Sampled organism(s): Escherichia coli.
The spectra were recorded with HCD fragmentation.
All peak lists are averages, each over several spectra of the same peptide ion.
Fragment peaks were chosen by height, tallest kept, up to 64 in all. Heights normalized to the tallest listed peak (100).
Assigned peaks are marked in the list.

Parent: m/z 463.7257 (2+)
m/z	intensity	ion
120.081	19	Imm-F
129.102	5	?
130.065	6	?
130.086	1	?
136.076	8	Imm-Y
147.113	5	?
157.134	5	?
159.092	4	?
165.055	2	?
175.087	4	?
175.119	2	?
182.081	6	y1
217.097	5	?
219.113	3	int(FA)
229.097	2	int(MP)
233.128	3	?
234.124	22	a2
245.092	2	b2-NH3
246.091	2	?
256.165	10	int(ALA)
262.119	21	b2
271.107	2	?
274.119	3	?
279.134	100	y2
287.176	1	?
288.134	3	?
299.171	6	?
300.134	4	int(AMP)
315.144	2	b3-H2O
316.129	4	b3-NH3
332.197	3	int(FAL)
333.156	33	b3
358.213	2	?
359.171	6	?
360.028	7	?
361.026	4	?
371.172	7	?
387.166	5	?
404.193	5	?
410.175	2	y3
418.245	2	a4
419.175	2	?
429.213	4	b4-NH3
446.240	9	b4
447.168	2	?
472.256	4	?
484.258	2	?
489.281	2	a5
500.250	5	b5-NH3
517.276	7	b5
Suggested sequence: NFALAMPY (0.99)
Formula: C44H63N9O11S; Calculated mass: 925.4368 Da; Bond coverage: 6 of 7; Organism: Escherichia coli; Residues the ladder does not order: N1-F2